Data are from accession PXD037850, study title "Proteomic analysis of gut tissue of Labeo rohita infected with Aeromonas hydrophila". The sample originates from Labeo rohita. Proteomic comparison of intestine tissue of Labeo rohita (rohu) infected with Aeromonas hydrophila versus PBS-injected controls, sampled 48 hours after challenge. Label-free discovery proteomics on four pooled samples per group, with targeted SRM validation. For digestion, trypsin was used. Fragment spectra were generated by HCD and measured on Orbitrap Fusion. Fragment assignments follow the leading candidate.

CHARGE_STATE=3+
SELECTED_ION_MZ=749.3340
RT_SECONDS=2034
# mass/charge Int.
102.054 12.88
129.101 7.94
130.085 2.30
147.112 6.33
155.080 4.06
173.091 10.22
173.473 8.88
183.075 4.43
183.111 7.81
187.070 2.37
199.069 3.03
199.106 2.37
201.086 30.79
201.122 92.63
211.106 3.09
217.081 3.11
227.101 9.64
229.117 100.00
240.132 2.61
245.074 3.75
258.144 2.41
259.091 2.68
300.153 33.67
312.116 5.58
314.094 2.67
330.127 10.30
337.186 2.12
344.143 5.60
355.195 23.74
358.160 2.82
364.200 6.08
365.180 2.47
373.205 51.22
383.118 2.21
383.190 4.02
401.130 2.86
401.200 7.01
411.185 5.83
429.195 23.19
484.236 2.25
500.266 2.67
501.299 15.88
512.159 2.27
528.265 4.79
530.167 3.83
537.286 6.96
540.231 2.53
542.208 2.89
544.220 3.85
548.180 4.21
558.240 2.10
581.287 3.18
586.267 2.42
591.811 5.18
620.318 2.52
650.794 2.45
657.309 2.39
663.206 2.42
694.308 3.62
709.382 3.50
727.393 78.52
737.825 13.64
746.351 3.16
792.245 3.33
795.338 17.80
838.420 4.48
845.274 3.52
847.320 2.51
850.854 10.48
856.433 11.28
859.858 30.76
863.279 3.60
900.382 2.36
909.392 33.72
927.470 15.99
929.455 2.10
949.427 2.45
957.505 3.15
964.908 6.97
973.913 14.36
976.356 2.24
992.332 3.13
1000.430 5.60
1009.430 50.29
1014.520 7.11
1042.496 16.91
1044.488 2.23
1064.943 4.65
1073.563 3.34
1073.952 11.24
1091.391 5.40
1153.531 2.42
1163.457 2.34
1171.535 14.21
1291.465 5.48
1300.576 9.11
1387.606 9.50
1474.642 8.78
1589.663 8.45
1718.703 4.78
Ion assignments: {"147.11": "y1 +K", "373.21": "y3 +PE", "501.30": "y4 +K", "727.39": "y6 +PE", "364.20": "y6++", "856.43": "y7 +E", "927.47": "y8 +A", "1042.50": "y9 +D", "1171.54": "y10 +E", "586.27": "y10++", "1300.58": "y11 +E", "650.79": "y11++", "1387.61": "y12 +S", "694.31": "y12++", "1474.64": "y13 +S", "737.83": "y13++", "1589.66": "y14 +D", "795.34": "y14++", "1718.70": "y15 +E", "859.86": "y15++", "909.39": "y16++ +V", "973.91": "y17++ +E", "1009.43": "y18++ +A", "1073.95": "y19++ +E", "229.12": "b2 +VE", "300.15": "b3 +A", "429.20": "b4 +E", "528.27": "b5 +V", "657.31": "b6 +E", "129.10": "y1-H2O", "130.09": "y1-NH3", "258.14": "y2-H2O", "355.20": "y3-H2O", "709.38": "y6-H2O", "838.42": "y7-H2O", "1153.53": "y10-H2O", "850.85": "y15-H2O++", "900.38": "y16-H2O++", "964.91": "y17-H2O++", "1000.43": "y18-H2O++", "1064.94": "y19-H2O++", "211.11": "b2-H2O", "411.19": "b4-H2O", "201.12": "a2", "401.20": "a4", "500.27": "a5", "173.09": "internal EA-CO", "183.08": "internal EA-H2O", "187.07": "internal DA", "199.07": "internal SE-H2O", "199.11": "internal EP-CO", "201.09": "internal EA", "217.08": "internal SE", "227.10": "internal EP", "245.07": "internal ED", "259.09": "internal EE", "312.12": "internal EAE-H2O", "330.13": "internal EAE", "344.14": "internal VED", "358.16": "internal EVE", "484.24": "internal EPEK", "581.29": "internal PEKPE", "102.05": "immonium E"}
Call: VEAEVEDSSEEDAEPEKPEK
Match confidence: firm
Mods: none | Chemical formula: C92H144N22O43 | Error: +2.0 ppm | Explained intensity: 87% | Species: Labeo rohita